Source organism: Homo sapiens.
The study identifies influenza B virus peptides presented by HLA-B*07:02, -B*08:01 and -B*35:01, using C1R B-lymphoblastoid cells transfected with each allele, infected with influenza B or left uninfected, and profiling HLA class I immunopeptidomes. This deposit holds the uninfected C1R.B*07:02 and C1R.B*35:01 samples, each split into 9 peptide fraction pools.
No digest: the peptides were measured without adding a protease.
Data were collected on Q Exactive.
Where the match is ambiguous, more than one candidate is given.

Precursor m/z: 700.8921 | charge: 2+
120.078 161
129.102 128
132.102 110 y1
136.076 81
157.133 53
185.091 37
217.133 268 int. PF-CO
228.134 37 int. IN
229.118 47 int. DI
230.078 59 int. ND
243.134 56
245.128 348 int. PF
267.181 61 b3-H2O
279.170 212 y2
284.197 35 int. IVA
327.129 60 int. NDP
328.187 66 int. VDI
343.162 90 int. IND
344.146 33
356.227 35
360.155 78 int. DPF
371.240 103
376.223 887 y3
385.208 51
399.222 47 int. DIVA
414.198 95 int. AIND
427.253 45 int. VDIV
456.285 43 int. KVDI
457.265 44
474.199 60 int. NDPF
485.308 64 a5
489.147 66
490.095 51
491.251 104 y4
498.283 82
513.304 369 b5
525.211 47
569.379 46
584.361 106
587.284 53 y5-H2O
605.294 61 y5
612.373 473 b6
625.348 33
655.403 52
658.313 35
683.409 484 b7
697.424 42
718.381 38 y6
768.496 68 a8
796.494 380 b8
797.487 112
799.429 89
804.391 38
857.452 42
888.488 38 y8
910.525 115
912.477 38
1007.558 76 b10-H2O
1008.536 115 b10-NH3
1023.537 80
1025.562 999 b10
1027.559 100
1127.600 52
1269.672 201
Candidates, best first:
#1 GKVDIVAINDPFI | 99%
Chemical formula: C65H105N15O19 | Calculated mass: 1399.7711 Da | Mass error: -1.0 ppm | Bond coverage: 8 of 12 | Organism: Homo sapiens